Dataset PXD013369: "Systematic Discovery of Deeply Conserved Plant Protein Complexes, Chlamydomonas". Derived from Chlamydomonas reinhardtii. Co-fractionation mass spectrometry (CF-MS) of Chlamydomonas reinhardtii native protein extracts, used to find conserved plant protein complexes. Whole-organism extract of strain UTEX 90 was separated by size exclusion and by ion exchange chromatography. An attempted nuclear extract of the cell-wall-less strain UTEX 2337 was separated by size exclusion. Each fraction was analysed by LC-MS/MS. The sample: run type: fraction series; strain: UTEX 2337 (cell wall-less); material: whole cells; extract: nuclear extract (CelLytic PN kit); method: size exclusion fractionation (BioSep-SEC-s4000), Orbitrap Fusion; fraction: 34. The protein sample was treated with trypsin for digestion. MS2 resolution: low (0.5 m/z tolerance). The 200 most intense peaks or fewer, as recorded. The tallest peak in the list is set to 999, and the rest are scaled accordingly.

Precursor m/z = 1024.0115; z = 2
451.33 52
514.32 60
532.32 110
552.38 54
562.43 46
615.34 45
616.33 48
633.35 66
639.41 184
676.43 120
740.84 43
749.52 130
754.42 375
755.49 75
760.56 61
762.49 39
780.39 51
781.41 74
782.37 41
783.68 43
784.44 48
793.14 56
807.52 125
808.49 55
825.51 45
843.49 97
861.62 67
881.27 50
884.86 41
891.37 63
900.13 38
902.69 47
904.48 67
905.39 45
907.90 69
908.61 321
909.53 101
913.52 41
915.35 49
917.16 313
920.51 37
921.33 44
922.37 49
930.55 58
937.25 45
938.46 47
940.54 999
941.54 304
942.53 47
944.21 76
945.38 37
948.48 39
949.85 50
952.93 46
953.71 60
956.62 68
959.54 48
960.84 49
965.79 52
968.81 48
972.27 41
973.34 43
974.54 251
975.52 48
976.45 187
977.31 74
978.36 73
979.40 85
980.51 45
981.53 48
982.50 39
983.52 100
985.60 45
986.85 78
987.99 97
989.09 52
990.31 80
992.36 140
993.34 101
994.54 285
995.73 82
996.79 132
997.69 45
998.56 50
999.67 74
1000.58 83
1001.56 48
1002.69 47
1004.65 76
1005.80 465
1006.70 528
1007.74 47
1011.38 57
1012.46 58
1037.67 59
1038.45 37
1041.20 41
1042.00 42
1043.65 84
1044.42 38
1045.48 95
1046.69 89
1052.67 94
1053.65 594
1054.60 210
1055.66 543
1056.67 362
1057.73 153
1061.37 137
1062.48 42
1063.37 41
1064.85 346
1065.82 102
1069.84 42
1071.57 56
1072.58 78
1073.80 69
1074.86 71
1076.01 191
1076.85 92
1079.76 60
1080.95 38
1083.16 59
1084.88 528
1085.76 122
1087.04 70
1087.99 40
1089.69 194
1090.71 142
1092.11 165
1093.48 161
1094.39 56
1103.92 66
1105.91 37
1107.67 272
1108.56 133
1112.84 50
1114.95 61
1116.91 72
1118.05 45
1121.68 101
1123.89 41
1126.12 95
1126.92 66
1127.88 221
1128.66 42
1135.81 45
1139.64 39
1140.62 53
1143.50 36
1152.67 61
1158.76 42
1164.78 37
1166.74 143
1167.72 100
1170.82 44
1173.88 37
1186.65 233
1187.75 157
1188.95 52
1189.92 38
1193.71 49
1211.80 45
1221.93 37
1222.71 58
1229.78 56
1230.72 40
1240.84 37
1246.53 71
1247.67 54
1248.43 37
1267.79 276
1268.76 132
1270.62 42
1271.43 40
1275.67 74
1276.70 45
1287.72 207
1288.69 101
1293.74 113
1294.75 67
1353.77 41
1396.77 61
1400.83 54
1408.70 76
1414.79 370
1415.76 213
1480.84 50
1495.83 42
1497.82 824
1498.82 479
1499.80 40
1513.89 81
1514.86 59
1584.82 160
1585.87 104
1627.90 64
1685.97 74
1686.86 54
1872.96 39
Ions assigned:
532.32	b5-H2O
562.43	y5
676.43	y6
749.52	y13++
760.56	b7
807.52	y7
808.49	y7 isotope
843.49	b8-H2O or y15++
861.62	b8
908.61	y8
909.53	y8 isotope
917.16	y16++
974.54	b9-H2O
975.52	b9-H2O isotope
1055.66	y9
1056.67	y9 isotope
1121.68	b10-H2O
1139.64	b10
1186.65	y10
1187.75	y10 isotope
1222.71	b11-H2O
1287.72	y11
1288.69	y11 isotope
1353.77	b12-H2O
1400.83	y12
1480.84	y13-NH3
1497.82	y13
1498.82	y13 isotope
1584.82	y14
1585.87	y14 isotope
1685.97	y15
1686.86	y15 isotope
First choice: TLFTSPLTMFTMNSQLSK
ID confidence: confident
Chemical formula: C91H147N21O28S2
Precursor error: -4.0 ppm
Matched intensity: 25%
Order taken from the database: T1-L2, S14-K18